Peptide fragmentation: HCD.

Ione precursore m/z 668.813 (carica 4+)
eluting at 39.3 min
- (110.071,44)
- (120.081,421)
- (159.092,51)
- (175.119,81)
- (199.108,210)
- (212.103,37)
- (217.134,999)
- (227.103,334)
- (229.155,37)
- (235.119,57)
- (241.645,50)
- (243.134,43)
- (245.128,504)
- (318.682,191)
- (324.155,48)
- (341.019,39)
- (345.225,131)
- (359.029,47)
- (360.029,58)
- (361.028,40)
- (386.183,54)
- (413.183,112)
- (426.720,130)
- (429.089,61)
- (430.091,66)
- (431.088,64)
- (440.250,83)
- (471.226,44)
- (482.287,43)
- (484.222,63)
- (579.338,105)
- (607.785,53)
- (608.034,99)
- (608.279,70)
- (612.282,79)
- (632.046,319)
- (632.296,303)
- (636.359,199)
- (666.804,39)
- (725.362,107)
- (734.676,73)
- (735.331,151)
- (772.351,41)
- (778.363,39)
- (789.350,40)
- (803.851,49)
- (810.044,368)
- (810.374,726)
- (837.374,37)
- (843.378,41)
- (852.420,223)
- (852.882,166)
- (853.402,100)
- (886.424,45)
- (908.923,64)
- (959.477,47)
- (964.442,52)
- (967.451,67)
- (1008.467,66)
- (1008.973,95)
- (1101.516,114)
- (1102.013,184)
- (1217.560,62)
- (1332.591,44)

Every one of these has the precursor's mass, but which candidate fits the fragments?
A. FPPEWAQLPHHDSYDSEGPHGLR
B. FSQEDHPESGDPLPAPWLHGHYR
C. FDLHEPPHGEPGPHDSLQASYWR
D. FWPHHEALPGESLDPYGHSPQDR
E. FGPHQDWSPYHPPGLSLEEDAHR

Selected: A, FPPEWAQLPHHDSYDSEGPHGLR. Matching the b and y ions to the spectrum gives 23 for A, 2 for B, 3 for C, 2 for D and 1 for E.

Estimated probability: 0.99
Matched peaks: y1 at 175.119 | y3 at 345.225 | y4 at 482.287 | y4^2 at 241.645 | y5 at 579.338 | y6 at 636.359 | y6^2 at 318.682 | y8 at 852.420 | y8^2 at 426.720 | y9 at 967.451 | y11 at 1217.560 | y12 at 1332.591 | y12^2 at 666.804 | y13^2 at 735.331 | y14^2 at 803.851 | y16^2 at 908.923 | y18^2 at 1008.467 | y19^2 at 1101.516 | y19^3 at 734.676 | y21^3 at 810.044 | y21^4 at 607.785 | y22^4 at 632.046 | b2 at 245.128 | b4 at 471.226 | b14^2 at 853.402 | y15-H2O^2 at 843.378 | y17-NH3^2 at 964.442 | a2 at 217.134 | int PE-CO at 199.108 | int PE at 227.103 | int PH at 235.119 | int PPE at 324.155 | int WAQ at 386.183 | int PEW at 413.183 | int PEWA at 484.222 | int PEWAQ at 612.282 | int PEWAQL at 725.362 | imm H at 110.071 | imm F at 120.081 | imm W at 159.092 | y21^4 iso1 at 608.034 | y21^4 iso2 at 608.279 | y22^4 iso1 at 632.296 | y21^3 iso1 at 810.374 | y18^2 iso1 at 1008.973 | y19^2 iso1 at 1102.013